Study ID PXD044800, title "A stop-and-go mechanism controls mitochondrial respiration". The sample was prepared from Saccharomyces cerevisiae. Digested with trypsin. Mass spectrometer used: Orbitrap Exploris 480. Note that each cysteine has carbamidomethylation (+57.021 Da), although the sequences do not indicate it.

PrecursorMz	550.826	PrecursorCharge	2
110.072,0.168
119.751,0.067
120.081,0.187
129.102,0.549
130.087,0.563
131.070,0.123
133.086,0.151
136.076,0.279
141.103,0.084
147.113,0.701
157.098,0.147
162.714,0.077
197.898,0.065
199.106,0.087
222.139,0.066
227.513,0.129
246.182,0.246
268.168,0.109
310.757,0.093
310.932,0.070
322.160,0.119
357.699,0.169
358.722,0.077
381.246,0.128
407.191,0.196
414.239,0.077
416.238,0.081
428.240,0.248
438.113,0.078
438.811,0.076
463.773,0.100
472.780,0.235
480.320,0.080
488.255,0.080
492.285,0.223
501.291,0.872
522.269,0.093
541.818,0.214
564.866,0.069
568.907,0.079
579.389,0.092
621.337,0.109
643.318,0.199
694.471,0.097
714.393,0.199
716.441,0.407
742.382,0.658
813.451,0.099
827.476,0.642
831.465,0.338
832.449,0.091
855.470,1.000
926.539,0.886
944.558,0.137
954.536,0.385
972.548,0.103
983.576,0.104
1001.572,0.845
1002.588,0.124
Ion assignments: none made
Interpretation: no peptide assigned